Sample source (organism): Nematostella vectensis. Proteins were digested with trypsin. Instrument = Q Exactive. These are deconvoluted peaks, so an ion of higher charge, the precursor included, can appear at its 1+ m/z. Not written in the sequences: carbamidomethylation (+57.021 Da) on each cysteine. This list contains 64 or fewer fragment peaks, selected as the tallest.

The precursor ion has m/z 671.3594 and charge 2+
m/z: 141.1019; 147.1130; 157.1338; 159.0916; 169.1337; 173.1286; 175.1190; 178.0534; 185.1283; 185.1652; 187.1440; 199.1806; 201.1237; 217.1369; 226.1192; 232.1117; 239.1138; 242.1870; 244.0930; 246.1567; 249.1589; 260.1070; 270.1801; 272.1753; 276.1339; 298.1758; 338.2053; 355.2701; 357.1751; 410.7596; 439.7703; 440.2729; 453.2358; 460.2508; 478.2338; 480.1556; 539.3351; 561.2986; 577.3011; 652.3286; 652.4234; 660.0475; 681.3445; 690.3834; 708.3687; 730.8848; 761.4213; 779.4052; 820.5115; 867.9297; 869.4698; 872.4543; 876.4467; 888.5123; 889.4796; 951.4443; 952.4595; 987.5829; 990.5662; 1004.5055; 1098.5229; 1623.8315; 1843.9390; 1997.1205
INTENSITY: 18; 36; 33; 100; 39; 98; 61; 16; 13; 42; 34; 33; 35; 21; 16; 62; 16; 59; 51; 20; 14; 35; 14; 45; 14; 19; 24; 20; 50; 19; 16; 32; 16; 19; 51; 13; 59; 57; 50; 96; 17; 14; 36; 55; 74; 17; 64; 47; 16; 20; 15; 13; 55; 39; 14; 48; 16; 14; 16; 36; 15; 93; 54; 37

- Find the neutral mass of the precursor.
  Mass (neutral) 1340.704 Da, computed as (m/z − 1.00728) × 2.

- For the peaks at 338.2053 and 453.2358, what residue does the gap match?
  The two peaks differ by 115.0305; this matches aspartate (D), residue mass 115.0269.

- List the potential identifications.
  (pyro)-QLLDQAIVMAEK
Match probability: 99%

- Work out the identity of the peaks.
  147.1130: y1; 338.2053: b3; 453.2358: b4; 478.2338: y4; 577.3011: y5; 652.3286: b6; 690.3834: y6; 761.4213: y7; 872.4543: y8-NH3; 889.4796: y8; 1004.5055: y9

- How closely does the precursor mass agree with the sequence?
  A theoretical m/z of 671.3578 puts the error at +2.4 ppm.

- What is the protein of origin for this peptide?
  Dolichyl-diphosphooligosaccharide--protein glycosyltransferase subunit 1 (NEMVEDRAFT_v1g241029, A7RVR9), residues 555 to 566.

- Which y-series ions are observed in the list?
  y1, y4, y5, y6, y7, y8 and y9.